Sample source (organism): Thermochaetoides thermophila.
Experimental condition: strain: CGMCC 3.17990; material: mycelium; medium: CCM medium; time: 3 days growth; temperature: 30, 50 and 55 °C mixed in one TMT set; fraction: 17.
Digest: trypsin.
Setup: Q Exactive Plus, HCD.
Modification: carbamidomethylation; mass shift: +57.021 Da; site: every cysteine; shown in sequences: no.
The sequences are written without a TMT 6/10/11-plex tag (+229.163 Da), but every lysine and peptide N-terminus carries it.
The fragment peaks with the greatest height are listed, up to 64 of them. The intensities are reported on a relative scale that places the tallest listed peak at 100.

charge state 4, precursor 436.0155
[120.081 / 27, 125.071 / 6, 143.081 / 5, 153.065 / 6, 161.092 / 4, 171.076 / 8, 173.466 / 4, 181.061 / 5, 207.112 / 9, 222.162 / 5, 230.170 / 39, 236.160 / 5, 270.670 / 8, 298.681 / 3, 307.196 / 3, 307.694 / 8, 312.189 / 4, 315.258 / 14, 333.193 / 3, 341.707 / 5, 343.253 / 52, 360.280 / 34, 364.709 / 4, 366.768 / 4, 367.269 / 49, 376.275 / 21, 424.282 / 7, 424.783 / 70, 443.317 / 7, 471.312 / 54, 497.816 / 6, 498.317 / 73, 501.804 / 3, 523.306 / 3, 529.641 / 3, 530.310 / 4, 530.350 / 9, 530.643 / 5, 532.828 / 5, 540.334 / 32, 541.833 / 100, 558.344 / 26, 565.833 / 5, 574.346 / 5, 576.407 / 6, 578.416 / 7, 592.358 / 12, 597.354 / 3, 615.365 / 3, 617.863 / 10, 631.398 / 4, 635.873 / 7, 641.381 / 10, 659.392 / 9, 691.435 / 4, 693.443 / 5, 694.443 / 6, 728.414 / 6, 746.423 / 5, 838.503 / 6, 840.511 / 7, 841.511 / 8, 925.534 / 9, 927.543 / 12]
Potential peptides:
1. LQSTSFDKK 99%
Modifications: only the fixed ones
Monoisotopic mass: 1740.0390 Da
Precursor mass error: -3.5 ppm
Source protein: Translationally-controlled tumor protein homolog (CTHT_0070020, G0SHH3)
Residues: 74-82
Organism: Chaetomium thermophilum
Measured neutral mass: 1740.033 Da
Order taken from the database: none
Assigned peaks: {"y1 +K": 376.275, "y2 2+ +K": 367.269, "y3 2+ +D": 424.783, "y4 2+ +F": 498.317, "y5 2+ +S": 541.833, "y6 2+ +T": 592.358, "y7 2+ +S": 635.873, "b1 +L": 343.253, "b2 +Q": 471.312, "b3 +S": 558.344, "b4 +T": 659.392, "b5 +S": 746.423, "y5-H2O 2+": 532.828, "b3-H2O": 540.334, "b4-H2O": 641.381, "b5-H2O": 728.414, "a1": 315.258, "a2": 443.317, "a3": 530.350, "a4": 631.398, "imm F": 120.081, "cleaved tag": 230.170}